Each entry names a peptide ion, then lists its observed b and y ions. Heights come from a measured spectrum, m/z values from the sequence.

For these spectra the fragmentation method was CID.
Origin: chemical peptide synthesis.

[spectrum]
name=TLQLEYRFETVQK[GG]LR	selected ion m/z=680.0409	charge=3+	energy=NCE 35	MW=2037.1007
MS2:
215.139,0.060 = b2;
265.674,0.010 = y3^2;
288.203,0.060 = y2;
329.703,0.040 = y4^2;
343.198,0.100 = b3;
379.238,0.040 = y5^2;
429.761,0.060 = y6^2;
452.748,0.130 = b7^2;
456.282,0.080 = b4;
494.283,0.030 = y7^2;
526.282,0.040 = b8^2;
530.341,0.210 = y3;
567.817,0.150 = y8^2;
585.324,0.140 = b5;
590.803,0.100 = b9^2;
641.327,0.140 = b10^2;
645.867,0.220 = y9^2;
658.399,0.460 = y4;
690.862,0.070 = b11^2;
727.399,0.380 = y10^2;
748.388,0.030 = b6;
754.891,0.080 = b12^2;
757.468,0.130 = y5;
791.920,0.700 = y11^2;
848.462,0.920 = y12^2;
858.516,0.180 = y6;
875.960,0.060 = b13^2;
904.489,0.220 = b7;
912.492,1.000 = y13^2;
932.502,0.040 = b14^2;
969.034,0.020 = y14^2;
987.558,0.120 = y7;
1051.557,0.030 = b8;
1134.627,0.030 = y8;
1180.600,0.050 = b9;
1281.647,0.020 = b10;
1380.716,0.030 = b11

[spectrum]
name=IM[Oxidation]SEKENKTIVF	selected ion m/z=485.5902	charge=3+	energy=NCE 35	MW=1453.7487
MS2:
166.086,0.200 = y1;
261.127,0.090 = b2;
265.155,0.050 = y2;
348.159,0.020 = b3;
367.673,0.010 = b6^2;
424.695,0.070 = b7^2;
477.201,0.100 = b4;
489.785,0.010 = y8^2;
539.266,0.050 = b9^2;
554.306,0.010 = y9^2;
595.808,0.090 = b10^2;
597.822,0.460 = y10^2;
605.296,0.030 = b5;
645.342,1.000 = b11^2;
671.340,0.240 = y11^2;
721.424,0.020 = y6;
734.339,0.010 = b6;
848.382,0.020 = b7

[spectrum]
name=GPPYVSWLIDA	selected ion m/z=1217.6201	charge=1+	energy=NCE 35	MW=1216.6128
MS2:
415.198,0.030 = b4;
514.266,0.150 = b5;
601.298,0.060 = b6;
617.329,0.020 = y5;
704.361,0.020 = y6;
787.377,0.180 = b7;
803.430,0.030 = y7;
900.461,0.640 = b8;
1013.545,1.000 = b9;
1063.546,0.060 = y9;
1128.572,0.430 = b10;
1160.599,0.010 = y10

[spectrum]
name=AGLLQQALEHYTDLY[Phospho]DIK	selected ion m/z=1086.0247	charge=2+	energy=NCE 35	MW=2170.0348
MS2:
355.234,0.060 = b4;
375.224,0.070 = y3;
483.293,0.070 = b5;
531.291,0.050 = b10^2;
611.351,0.100 = b6;
612.822,0.040 = b11^2;
618.253,0.280 = y4;
624.271,0.020 = y9^2;
663.346,0.050 = b12^2;
682.388,0.120 = b7;
688.792,0.080 = y10^2;
720.859,0.200 = b13^2;
731.338,0.620 = y5;
777.402,0.270 = b14^2;
780.853,0.030 = y12^2;
795.472,0.170 = b8;
846.365,0.250 = y6;
898.916,0.160 = b15^2;
908.911,0.050 = y14^2;
924.515,0.210 = b9;
947.412,0.820 = y7;
956.430,1.000 = b16^2;
965.453,0.330 = y15^2;
1012.972,0.470 = b17^2;
1021.995,0.190 = y16^2;
1050.506,0.150 = y17^2;
1061.574,0.780 = b10;
1110.475,0.510 = y8;
1224.637,0.650 = b11;
1247.534,0.830 = y9;
1325.685,0.510 = b12;
1376.577,0.220 = y10;
1440.712,0.950 = b13;
1489.661,0.440 = y11;
1553.796,0.560 = b14;
1560.698,0.450 = y12;
1688.757,0.030 = y13;
1796.825,0.160 = b15;
1816.815,0.020 = y14;
1911.852,0.950 = b16;
1929.899,0.020 = y15

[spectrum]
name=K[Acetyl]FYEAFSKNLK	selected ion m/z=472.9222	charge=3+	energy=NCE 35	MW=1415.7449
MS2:
147.113,0.040 = y1;
251.671,0.010 = y4^2;
260.197,0.060 = y2;
295.187,0.080 = y5^2;
318.181,0.240 = b2;
341.166,0.020 = b5^2;
368.721,0.130 = y6^2;
374.240,0.070 = y3;
404.240,0.380 = y7^2;
414.700,0.130 = b6^2;
458.216,0.090 = b7^2;
468.761,0.010 = y8^2;
481.245,0.080 = b3;
502.335,0.080 = y4;
522.263,0.020 = b8^2;
550.293,1.000 = y9^2;
579.285,0.060 = b9^2;
589.367,0.250 = y5;
610.287,0.210 = b4;
623.827,0.590 = y10^2;
635.827,0.150 = b10^2;
681.324,0.200 = b5;
736.435,0.070 = y6;
807.472,0.070 = y7;
828.393,0.040 = b6;
915.425,0.020 = b7;
936.515,0.020 = y8;
1043.520,0.010 = b8

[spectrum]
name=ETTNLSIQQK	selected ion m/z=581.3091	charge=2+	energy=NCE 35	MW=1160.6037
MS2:
231.098,0.010 = b2;
275.171,0.080 = y2;
403.230,0.260 = y3;
415.740,0.020 = y7^2;
446.188,0.010 = b4;
466.264,0.080 = y8^2;
516.314,0.250 = y4;
559.272,0.150 = b5;
603.346,1.000 = y5;
646.304,0.020 = b6;
716.430,0.150 = y6;
759.388,0.030 = b7;
830.473,0.060 = y7;
887.447,0.020 = b8;
931.521,0.070 = y8;
1015.505,0.020 = b9

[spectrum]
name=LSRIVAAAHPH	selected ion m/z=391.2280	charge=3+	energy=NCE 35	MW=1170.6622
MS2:
156.077,0.083 = y1;
195.598,0.095 = y3^2;
201.123,0.024 = b2;
231.116,0.167 = y4^2;
235.658,0.036 = b4^2;
253.130,0.405 = y2;
266.635,0.298 = y5^2;
285.192,0.131 = b5^2;
302.154,0.381 = y6^2;
320.711,0.060 = b6^2;
351.688,0.071 = y7^2;
356.229,0.060 = b7^2;
357.224,0.083 = b3;
460.277,0.286 = b9^2;
461.226,0.548 = y4;
470.309,0.107 = b4;
486.280,0.202 = y9^2;
508.804,0.048 = b10^2;
529.796,1.000 = y10^2;
532.263,0.595 = y5;
569.377,0.333 = b5;
603.300,0.643 = y6;
640.414,0.274 = b6;
702.368,0.012 = y7;
711.451,0.131 = b7;
782.488,0.119 = b8